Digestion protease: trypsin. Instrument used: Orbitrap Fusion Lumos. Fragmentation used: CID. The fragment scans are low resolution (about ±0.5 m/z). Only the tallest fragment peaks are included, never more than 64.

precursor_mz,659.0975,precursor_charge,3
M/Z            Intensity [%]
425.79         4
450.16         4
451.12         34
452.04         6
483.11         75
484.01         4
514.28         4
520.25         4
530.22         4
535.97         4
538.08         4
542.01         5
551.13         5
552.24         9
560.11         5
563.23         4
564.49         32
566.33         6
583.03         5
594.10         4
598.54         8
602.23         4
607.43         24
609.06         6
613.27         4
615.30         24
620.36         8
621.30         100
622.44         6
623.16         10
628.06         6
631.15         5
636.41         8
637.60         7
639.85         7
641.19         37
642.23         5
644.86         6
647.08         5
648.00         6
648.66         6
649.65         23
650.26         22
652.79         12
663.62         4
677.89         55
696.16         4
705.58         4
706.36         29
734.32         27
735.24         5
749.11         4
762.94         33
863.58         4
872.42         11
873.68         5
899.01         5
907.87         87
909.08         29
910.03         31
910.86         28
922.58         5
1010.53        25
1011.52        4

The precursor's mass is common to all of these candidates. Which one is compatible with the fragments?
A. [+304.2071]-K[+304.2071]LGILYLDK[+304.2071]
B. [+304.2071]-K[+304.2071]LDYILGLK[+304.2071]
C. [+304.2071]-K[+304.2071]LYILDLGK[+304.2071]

Option B.

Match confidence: 99%
Interpreted peaks: y_1 451.12 | y_2 564.49 | y_3 621.30 | y_4 734.32 | y_6 1010.53 | y_8^2+ 620.36 | b_3^2+ 483.11 | b_6^2+ 677.89 | b_7^2+ 706.36 | b_8^2+ 762.94 | y_1 isotope 452.04 | y_3 isotope 622.44 | y_4 isotope 735.24 | y_6 isotope 1011.52